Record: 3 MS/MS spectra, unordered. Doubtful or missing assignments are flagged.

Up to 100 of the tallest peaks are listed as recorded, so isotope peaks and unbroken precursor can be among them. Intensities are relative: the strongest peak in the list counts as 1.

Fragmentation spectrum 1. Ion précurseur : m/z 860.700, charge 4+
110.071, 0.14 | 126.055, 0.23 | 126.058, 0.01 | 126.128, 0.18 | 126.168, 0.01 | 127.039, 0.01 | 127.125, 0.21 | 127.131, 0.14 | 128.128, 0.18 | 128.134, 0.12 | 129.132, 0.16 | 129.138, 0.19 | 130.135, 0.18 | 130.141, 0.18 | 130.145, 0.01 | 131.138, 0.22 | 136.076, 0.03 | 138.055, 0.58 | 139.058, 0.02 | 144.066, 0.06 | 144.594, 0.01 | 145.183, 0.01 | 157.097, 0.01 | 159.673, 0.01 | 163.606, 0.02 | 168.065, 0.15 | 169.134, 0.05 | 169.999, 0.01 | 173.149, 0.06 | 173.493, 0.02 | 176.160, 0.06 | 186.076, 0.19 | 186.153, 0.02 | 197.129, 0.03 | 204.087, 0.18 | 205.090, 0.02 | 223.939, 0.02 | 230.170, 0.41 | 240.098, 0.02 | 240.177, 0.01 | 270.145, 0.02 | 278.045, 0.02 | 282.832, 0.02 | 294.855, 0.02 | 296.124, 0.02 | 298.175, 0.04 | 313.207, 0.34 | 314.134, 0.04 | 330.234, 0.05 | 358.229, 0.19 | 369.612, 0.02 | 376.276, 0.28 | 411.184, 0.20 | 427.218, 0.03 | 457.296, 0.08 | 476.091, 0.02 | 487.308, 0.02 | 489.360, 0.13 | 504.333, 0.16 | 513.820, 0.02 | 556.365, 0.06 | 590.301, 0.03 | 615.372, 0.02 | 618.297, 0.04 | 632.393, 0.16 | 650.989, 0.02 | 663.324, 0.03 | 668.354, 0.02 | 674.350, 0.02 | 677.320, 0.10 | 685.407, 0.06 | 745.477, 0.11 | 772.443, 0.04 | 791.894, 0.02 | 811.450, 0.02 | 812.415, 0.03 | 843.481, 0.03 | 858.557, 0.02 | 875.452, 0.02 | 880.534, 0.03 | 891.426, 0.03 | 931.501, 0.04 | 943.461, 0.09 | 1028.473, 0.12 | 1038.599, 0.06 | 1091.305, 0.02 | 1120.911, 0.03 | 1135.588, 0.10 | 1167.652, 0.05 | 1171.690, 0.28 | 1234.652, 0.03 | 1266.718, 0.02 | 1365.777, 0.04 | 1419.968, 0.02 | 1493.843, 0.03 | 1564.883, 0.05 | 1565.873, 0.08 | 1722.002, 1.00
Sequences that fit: no reliable match

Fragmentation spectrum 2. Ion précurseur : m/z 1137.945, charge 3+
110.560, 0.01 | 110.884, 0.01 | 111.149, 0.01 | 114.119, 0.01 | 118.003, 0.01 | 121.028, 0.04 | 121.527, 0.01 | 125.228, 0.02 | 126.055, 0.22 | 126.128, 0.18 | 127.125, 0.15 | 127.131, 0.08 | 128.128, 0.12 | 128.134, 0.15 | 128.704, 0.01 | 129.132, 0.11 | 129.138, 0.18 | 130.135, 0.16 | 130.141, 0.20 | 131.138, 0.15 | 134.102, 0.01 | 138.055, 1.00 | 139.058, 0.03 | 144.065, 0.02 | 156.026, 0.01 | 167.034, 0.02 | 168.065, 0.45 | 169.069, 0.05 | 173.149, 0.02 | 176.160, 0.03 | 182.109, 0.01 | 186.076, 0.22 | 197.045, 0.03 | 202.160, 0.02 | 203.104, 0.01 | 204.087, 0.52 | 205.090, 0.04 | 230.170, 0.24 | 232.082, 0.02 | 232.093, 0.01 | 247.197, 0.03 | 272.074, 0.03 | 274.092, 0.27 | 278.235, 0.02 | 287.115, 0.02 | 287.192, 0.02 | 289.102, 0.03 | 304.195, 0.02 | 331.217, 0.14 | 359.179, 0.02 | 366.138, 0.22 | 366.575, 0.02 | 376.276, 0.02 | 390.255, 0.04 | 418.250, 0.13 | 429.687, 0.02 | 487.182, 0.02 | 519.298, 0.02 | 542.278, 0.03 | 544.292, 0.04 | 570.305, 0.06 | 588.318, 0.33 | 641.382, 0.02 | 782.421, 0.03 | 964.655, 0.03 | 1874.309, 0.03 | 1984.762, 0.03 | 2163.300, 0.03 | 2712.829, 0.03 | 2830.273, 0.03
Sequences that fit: unidentified

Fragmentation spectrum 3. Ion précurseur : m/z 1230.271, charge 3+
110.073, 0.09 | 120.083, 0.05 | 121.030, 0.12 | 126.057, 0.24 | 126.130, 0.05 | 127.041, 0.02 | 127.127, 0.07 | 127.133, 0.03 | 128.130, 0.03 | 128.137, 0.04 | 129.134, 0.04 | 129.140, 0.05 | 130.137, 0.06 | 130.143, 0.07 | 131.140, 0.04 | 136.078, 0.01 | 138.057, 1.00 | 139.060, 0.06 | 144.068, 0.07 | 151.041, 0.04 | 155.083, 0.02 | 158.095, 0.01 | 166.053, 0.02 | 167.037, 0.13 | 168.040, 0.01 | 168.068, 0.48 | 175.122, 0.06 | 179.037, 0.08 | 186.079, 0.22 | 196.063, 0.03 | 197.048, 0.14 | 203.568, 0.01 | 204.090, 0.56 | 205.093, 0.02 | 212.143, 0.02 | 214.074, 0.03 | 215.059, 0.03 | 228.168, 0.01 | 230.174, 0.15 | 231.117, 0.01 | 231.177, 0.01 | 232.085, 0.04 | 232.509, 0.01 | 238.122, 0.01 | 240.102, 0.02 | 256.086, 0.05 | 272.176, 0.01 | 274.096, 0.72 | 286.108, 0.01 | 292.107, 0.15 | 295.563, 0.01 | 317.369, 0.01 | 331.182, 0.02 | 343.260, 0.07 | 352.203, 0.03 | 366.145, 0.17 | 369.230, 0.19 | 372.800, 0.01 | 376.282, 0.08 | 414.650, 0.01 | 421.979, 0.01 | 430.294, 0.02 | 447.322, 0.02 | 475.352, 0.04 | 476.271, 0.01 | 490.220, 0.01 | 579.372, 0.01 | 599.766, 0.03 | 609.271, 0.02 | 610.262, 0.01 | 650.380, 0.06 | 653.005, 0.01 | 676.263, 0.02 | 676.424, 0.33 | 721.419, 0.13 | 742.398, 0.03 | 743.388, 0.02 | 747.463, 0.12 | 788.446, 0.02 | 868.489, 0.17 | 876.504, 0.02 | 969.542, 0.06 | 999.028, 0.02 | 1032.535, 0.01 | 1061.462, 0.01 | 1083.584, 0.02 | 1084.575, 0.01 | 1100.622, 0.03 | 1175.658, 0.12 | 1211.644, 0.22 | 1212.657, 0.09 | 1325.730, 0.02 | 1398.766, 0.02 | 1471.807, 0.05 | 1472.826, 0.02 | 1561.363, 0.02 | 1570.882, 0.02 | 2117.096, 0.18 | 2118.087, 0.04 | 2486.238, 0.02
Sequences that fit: {"[TMT6plex]-LSYGAFTNQIFVSTSTDSPTS[Phospho]PTTEAPPLPPR": "low, 50%", "[TMT6plex]-LSYGAFTNQIFVSTSTDS[Phospho]PTSPTTEAPPLPPR": "very low, 25%", "[TMT6plex]-LSYGAFTNQIFVS[Phospho]TSTDSPTSPTTEAPPLPPR": "very low, 5%", "[TMT6plex]-LSYGAFTNQIFVSTSTDSPT[Phospho]SPTTEAPPLPPR": "very low, 5%"}
Localization is not certain.
Peak identities, taking the likeliest candidate: y1 175.12; y2 272.18; y3 369.23; y5 579.37; y6 676.42; y7 747.46; y8 876.50; y11 1175.66; b1 343.26; b2 430.29; b4 650.38; b5 721.42; b6 868.49; b7 969.54; b8 1083.58; b9 1211.64; b11 1471.81; b12 1570.88; y1-NH3 158.10; y3-NH3 352.20; immonium F 120.08; immonium Y 136.08; intact tag 230.17; tag reporter 126.13; tag reporter 127.13; tag reporter 127.13; tag reporter 128.13; tag reporter 128.14; tag reporter 129.13; tag reporter 129.14; tag reporter 130.14; tag reporter 130.14; tag reporter 131.14; intact tag isotope 231.18; b9 isotope 1212.66

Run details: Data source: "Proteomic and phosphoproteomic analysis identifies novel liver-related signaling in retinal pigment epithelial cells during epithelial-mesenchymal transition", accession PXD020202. The sample analysed here came from Homo sapiens. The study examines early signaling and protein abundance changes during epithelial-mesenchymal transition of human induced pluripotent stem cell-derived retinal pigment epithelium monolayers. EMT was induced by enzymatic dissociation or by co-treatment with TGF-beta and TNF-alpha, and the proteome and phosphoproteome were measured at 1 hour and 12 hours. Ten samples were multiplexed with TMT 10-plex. Digestion protease: trypsin. Run on Q Exactive. The software merged each recognised isotope cluster into one peak at charge 1.